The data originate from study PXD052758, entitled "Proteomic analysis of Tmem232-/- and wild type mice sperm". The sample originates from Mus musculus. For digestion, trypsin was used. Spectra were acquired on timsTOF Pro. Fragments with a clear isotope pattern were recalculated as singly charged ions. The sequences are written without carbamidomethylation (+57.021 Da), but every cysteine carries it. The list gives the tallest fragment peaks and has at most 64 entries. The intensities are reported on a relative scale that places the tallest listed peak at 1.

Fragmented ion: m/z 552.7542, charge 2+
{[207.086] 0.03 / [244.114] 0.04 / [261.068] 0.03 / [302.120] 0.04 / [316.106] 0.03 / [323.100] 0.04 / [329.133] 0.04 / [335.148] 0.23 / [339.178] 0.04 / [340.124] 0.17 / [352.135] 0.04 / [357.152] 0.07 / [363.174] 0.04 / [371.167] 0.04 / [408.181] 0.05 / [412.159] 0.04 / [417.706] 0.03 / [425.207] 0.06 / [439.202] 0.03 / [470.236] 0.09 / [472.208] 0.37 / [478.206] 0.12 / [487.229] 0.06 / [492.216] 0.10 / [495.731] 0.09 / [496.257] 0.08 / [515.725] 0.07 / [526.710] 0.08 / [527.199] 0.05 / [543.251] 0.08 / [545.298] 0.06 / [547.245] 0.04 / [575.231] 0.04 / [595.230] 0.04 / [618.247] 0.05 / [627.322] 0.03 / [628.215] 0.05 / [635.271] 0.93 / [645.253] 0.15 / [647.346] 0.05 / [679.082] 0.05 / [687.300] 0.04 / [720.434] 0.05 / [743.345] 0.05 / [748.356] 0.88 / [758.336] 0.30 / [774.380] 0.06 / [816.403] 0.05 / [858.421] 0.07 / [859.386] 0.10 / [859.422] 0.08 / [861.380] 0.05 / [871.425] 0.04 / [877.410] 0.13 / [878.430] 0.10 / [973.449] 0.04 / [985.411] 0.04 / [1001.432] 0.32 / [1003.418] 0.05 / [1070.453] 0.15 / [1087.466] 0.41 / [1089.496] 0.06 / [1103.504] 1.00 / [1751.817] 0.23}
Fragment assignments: 335.148 y2 +CR, 472.208 y3 +H, 635.271 y4 +Y, 748.356 y5 +L, 495.731 y7^2+ +NQ, 357.152 b3 +NNQ, 470.236 b4 +L, 618.247 y4-NH3, 859.386 y6-NH3, 340.124 b3-NH3
Ranking: {"NNQLYHCR": "confident"}
PTMs: only the fixed ones
Monoisotopic mass: 1103.4931 Da
Mass error: +0.7 ppm
Matched intensity: 37%
Bond coverage: 5 of 7
Precursor neutral mass: 1103.494 Da